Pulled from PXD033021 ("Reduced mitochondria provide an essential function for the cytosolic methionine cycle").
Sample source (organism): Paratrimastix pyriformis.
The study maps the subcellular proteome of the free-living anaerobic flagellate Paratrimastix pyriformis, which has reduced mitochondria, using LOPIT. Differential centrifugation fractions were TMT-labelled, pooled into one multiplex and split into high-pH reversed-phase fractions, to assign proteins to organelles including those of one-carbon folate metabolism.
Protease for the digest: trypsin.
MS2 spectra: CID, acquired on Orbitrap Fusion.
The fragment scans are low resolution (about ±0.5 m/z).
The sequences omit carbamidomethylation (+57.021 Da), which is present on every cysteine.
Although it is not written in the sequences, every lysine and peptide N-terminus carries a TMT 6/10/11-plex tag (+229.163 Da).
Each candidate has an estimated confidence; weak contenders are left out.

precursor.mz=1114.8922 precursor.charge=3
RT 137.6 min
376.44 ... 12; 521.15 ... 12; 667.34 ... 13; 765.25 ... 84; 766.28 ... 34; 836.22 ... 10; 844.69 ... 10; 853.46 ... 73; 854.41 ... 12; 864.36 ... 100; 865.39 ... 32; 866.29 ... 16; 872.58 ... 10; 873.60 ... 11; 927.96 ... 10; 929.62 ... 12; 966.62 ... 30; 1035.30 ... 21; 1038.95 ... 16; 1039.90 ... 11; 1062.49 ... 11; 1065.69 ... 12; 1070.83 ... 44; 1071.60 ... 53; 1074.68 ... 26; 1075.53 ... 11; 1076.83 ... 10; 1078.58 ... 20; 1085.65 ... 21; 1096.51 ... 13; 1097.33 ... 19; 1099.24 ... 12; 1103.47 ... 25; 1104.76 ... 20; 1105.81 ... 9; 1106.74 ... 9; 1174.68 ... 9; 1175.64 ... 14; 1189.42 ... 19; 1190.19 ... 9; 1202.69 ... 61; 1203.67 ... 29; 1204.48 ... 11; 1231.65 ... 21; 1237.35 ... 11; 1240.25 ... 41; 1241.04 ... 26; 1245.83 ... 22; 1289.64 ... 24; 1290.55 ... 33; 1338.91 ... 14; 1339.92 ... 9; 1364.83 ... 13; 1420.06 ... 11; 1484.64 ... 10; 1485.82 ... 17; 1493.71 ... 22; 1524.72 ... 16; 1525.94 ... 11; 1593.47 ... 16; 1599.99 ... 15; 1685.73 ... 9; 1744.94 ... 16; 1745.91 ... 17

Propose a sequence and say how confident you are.
QYEDVPIQPWLGYCNFHLGEYQK
Probability: 0.99

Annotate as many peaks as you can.
864.36 b5; 765.25 b4; 853.46 y5; 1202.69 b8; 1070.83 y15(2+); 1240.25 y18(2+); 766.28 b4+i; 865.39 b5+i; 966.62 y6; 1203.67 b8+i; 1074.68 b7; 1103.47 y7; 1289.64 y19(2+); 1245.83 b18(2+); 1493.71 y22(2+); 1085.65 y7-H2O; 1189.42 b17(2+); 1745.91 y12+i; 1485.82 b10; 1524.72 y10; 1744.94 y12; 1364.83 y9; 667.34 y3; 854.41 y5+i; 929.62 y13(2+); 521.15 b2; 376.44 y1; 1075.53 b7+i; 1420.06 b21(2+); 844.69 y11(2+); 1174.68 a8